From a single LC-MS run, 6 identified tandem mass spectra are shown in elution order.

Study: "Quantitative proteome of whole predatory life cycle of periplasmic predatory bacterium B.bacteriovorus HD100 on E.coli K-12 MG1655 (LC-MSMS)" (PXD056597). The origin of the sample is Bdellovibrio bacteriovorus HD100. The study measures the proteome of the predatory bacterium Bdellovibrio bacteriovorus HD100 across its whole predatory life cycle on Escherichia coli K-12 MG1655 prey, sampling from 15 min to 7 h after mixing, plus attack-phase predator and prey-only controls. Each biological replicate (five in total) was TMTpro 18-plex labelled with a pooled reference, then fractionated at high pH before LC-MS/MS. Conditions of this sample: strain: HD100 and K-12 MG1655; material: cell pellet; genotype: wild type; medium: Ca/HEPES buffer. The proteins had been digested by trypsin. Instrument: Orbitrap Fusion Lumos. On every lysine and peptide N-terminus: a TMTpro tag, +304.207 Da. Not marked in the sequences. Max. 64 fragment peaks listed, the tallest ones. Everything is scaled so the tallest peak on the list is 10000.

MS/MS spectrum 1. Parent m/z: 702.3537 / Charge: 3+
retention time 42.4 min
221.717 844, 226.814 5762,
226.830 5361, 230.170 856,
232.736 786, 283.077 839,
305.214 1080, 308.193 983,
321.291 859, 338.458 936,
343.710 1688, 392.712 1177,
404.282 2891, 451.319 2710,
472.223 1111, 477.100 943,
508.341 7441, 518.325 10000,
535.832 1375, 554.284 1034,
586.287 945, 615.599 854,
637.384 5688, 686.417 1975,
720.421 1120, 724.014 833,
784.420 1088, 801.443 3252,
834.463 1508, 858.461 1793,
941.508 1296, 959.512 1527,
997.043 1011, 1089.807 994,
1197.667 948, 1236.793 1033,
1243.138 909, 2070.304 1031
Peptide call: VNPADGTM(+15.99)TNM(+15.99)EGK (confident)
Marked peaks:
221.717 844 = ?, 226.814 5762 = ?,
226.830 5361 = ?, 230.170 856 = ?,
232.736 786 = ?, 283.077 839 = ?,
305.214 1080 = intact tag, 308.193 983 = ?,
321.291 859 = ?, 338.458 936 = ?,
343.710 1688 = ?, 392.712 1177 = y4^2+,
404.282 2891 = b1, 451.319 2710 = y1,
472.223 1111 = ?, 477.100 943 = ?,
508.341 7441 = y2, 518.325 10000 = b2,
535.832 1375 = ?, 554.284 1034 = ?,
586.287 945 = ?, 615.599 854 = ?,
637.384 5688 = y3, 686.417 1975 = b4,
720.421 1120 = y4-CH4SO, 724.014 833 = ?,
784.420 1088 = y4, 801.443 3252 = b5,
834.463 1508 = y5-CH4SO, 858.461 1793 = b6,
941.508 1296 = b7-H2O, 959.512 1527 = b7,
997.043 1011 = ?, 1089.807 994 = ?,
1197.667 948 = ?, 1236.793 1033 = ?,
1243.138 909 = ?, 2070.304 1031 = ?

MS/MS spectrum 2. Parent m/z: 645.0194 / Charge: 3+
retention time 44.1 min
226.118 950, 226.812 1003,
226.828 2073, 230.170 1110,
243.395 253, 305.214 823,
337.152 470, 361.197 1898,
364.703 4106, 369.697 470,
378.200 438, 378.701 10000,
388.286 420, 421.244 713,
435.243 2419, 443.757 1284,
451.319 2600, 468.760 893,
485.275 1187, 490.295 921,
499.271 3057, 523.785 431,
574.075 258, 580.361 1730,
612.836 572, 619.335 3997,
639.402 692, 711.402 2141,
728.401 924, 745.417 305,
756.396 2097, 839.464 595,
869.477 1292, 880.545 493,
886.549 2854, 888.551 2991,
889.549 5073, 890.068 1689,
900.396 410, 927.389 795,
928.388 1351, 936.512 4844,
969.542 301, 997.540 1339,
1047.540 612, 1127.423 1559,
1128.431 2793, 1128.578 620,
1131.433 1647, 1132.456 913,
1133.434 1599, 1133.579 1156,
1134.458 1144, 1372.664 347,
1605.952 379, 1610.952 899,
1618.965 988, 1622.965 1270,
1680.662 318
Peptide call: GQEHLQPQMEK (confident)
Marked peaks:
226.118 950 = QP internal, 226.812 1003 = ?,
226.828 2073 = ?, 230.170 1110 = ?,
243.395 253 = ?, 305.214 823 = intact tag,
337.152 470 = ?, 361.197 1898 = ?,
364.703 4106 = ?, 369.697 470 = b4-H2O^2+,
378.200 438 = ?, 378.701 10000 = b4^2+,
388.286 420 = ?, 421.244 713 = ?,
435.243 2419 = b5^2+, 443.757 1284 = ?,
451.319 2600 = y1, 468.760 893 = y5^2+,
485.275 1187 = ?, 490.295 921 = b2,
499.271 3057 = b6^2+, 523.785 431 = y6-H2O^2+,
574.075 258 = ?, 580.361 1730 = y2,
612.836 572 = ?, 619.335 3997 = b3,
639.402 692 = ?, 711.402 2141 = y3,
728.401 924 = a4, 745.417 305 = ?,
756.396 2097 = b4, 839.464 595 = y4,
869.477 1292 = b5, 880.545 493 = ?,
886.549 2854 = ?, 888.551 2991 = ?,
889.549 5073 = ?, 890.068 1689 = ?,
900.396 410 = ?, 927.389 795 = ?,
928.388 1351 = ?, 936.512 4844 = y5,
969.542 301 = a6, 997.540 1339 = b6,
1047.540 612 = y6-NH3, 1127.423 1559 = ?,
1128.431 2793 = ?, 1128.578 620 = ?,
1131.433 1647 = ?, 1132.456 913 = ?,
1133.434 1599 = ?, 1133.579 1156 = ?,
1134.458 1144 = ?, 1372.664 347 = ?,
1605.952 379 = ?, 1610.952 899 = ?,
1618.965 988 = ?, 1622.965 1270 = ?,
1680.662 318 = ?

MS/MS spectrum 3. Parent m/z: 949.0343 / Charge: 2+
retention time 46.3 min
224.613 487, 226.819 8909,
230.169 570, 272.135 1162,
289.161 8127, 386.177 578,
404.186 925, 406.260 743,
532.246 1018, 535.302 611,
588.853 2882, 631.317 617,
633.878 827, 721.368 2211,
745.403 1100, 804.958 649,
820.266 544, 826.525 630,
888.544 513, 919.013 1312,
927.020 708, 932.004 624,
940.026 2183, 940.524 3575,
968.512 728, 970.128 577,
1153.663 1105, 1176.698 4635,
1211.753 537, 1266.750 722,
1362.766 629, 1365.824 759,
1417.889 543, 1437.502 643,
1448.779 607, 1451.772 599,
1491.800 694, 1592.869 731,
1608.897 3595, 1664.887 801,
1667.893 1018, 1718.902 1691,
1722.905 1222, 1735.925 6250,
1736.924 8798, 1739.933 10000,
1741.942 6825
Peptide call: TEADKLVQDNR (confident)
Marked peaks:
224.613 487 = ?, 226.819 8909 = ?,
230.169 570 = ?, 272.135 1162 = y2-NH3,
289.161 8127 = y2, 386.177 578 = y3-H2O,
404.186 925 = y3, 406.260 743 = b1,
532.246 1018 = y4, 535.302 611 = b2,
588.853 2882 = y7^2+, 631.317 617 = y5,
633.878 827 = b6^2+, 721.368 2211 = b4,
745.403 1100 = ?, 804.958 649 = b9^2+,
820.266 544 = ?, 826.525 630 = ?,
888.544 513 = ?, 919.013 1312 = ?,
927.020 708 = ?, 932.004 624 = ?,
940.026 2183 = prec-H2O^2+, 940.524 3575 = prec-NH3^2+,
968.512 728 = ?, 970.128 577 = ?,
1153.663 1105 = b5, 1176.698 4635 = y7,
1211.753 537 = ?, 1266.750 722 = b6,
1362.766 629 = y9, 1365.824 759 = b7,
1417.889 543 = ?, 1437.502 643 = ?,
1448.779 607 = ?, 1451.772 599 = ?,
1491.800 694 = y10, 1592.869 731 = ?,
1608.897 3595 = b9, 1664.887 801 = ?,
1667.893 1018 = ?, 1718.902 1691 = ?,
1722.905 1222 = ?, 1735.925 6250 = ?,
1736.924 8798 = ?, 1739.933 10000 = ?,
1741.942 6825 = ?

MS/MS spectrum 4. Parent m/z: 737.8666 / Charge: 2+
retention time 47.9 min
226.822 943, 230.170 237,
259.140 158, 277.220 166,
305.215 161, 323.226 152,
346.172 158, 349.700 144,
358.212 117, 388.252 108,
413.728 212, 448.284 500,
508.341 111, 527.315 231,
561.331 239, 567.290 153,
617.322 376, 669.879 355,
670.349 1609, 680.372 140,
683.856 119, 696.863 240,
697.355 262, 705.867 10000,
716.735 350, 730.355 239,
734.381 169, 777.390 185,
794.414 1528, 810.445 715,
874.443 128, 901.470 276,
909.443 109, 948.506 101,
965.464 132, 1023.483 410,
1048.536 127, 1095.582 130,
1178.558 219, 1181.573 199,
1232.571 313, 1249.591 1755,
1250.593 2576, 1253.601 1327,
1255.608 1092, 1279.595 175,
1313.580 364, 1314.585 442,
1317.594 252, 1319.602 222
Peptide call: M(+15.99)NDNLGFSTR (fairly confident)
Marked peaks:
226.822 943 = ?, 230.170 237 = ?,
259.140 158 = y2-NH3, 277.220 166 = ?,
305.215 161 = intact tag, 323.226 152 = ?,
346.172 158 = y3-NH3, 349.700 144 = ?,
358.212 117 = ?, 388.252 108 = ?,
413.728 212 = ?, 448.284 500 = ?,
508.341 111 = ?, 527.315 231 = ?,
561.331 239 = ?, 567.290 153 = y5,
617.322 376 = b3-CH4SO, 669.879 355 = ?,
670.349 1609 = ?, 680.372 140 = y6,
683.856 119 = ?, 696.863 240 = ?,
697.355 262 = ?, 705.867 10000 = prec-CH4SO^2+,
716.735 350 = ?, 730.355 239 = ?,
734.381 169 = ?, 777.390 185 = y7-NH3,
794.414 1528 = y7, 810.445 715 = ?,
874.443 128 = ?, 901.470 276 = b6-CH4SO,
909.443 109 = y8, 948.506 101 = ?,
965.464 132 = b6, 1023.483 410 = y9,
1048.536 127 = b7-CH4SO, 1095.582 130 = ?,
1178.558 219 = ?, 1181.573 199 = ?,
1232.571 313 = ?, 1249.591 1755 = ?,
1250.593 2576 = ?, 1253.601 1327 = ?,
1255.608 1092 = ?, 1279.595 175 = ?,
1313.580 364 = ?, 1314.585 442 = ?,
1317.594 252 = ?, 1319.602 222 = ?

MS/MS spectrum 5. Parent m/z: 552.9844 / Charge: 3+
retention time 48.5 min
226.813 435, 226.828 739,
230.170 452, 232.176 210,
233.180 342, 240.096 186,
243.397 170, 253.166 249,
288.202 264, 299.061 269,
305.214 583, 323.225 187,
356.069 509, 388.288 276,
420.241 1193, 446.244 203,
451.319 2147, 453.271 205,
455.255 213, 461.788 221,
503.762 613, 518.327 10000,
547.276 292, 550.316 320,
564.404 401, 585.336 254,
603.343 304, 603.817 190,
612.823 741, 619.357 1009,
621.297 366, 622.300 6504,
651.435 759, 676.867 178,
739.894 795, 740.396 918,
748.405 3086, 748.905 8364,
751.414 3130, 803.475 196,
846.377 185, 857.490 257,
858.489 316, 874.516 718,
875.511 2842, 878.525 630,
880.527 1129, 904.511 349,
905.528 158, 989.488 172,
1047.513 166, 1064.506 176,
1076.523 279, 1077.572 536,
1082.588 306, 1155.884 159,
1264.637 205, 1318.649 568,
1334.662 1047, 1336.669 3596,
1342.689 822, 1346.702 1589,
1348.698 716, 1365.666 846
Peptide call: DSDLRDSIK (confident)
Marked peaks:
226.813 435 = ?, 226.828 739 = ?,
230.170 452 = ?, 232.176 210 = ?,
233.180 342 = ?, 240.096 186 = ?,
243.397 170 = ?, 253.166 249 = ?,
288.202 264 = ?, 299.061 269 = ?,
305.214 583 = intact tag, 323.225 187 = ?,
356.069 509 = ?, 388.288 276 = ?,
420.241 1193 = b1, 446.244 203 = b5^2+,
451.319 2147 = y1, 453.271 205 = y5-NH3^2+,
455.255 213 = ?, 461.788 221 = y5^2+,
503.762 613 = b6^2+, 518.327 10000 = y6^2+,
547.276 292 = b7^2+, 550.316 320 = ?,
564.404 401 = y2, 585.336 254 = ?,
603.343 304 = ?, 603.817 190 = b8^2+,
612.823 741 = ?, 619.357 1009 = y8^2+,
621.297 366 = ?, 622.300 6504 = b3,
651.435 759 = y3, 676.867 178 = ?,
739.894 795 = ?, 740.396 918 = ?,
748.405 3086 = ?, 748.905 8364 = ?,
751.414 3130 = ?, 803.475 196 = ?,
846.377 185 = ?, 857.490 257 = ?,
858.489 316 = ?, 874.516 718 = ?,
875.511 2842 = ?, 878.525 630 = ?,
880.527 1129 = ?, 904.511 349 = ?,
905.528 158 = y5-NH3, 989.488 172 = b6-NH3,
1047.513 166 = ?, 1064.506 176 = ?,
1076.523 279 = b7-NH3, 1077.572 536 = ?,
1082.588 306 = ?, 1155.884 159 = ?,
1264.637 205 = ?, 1318.649 568 = ?,
1334.662 1047 = ?, 1336.669 3596 = ?,
1342.689 822 = ?, 1346.702 1589 = ?,
1348.698 716 = ?, 1365.666 846 = ?

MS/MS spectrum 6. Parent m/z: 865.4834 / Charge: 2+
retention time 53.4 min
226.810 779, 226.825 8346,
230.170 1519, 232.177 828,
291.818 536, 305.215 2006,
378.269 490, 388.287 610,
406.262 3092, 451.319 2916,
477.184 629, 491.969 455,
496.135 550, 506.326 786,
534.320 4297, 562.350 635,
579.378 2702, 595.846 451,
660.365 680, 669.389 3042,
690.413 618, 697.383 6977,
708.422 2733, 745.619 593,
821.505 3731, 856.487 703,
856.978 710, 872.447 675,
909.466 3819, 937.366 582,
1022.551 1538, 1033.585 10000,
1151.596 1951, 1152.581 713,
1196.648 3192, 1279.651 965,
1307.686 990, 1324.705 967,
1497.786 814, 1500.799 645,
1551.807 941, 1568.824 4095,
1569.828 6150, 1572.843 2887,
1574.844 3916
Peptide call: TQYPDIEQK (confident)
Marked peaks:
226.810 779 = ?, 226.825 8346 = ?,
230.170 1519 = ?, 232.177 828 = ?,
291.818 536 = ?, 305.215 2006 = intact tag,
378.269 490 = a1, 388.287 610 = ?,
406.262 3092 = b1, 451.319 2916 = y1,
477.184 629 = ?, 491.969 455 = ?,
496.135 550 = ?, 506.326 786 = a2,
534.320 4297 = b2, 562.350 635 = y2-NH3,
579.378 2702 = y2, 595.846 451 = ?,
660.365 680 = ?, 669.389 3042 = a3,
690.413 618 = y3-H2O, 697.383 6977 = b3,
708.422 2733 = y3, 745.619 593 = ?,
821.505 3731 = y4, 856.487 703 = ?,
856.978 710 = prec-NH3^2+, 872.447 675 = ?,
909.466 3819 = b5, 937.366 582 = ?,
1022.551 1538 = b6, 1033.585 10000 = y6,
1151.596 1951 = b7, 1152.581 713 = ?,
1196.648 3192 = y7, 1279.651 965 = b8,
1307.686 990 = y8-NH3, 1324.705 967 = y8,
1497.786 814 = ?, 1500.799 645 = ?,
1551.807 941 = ?, 1568.824 4095 = ?,
1569.828 6150 = ?, 1572.843 2887 = ?,
1574.844 3916 = ?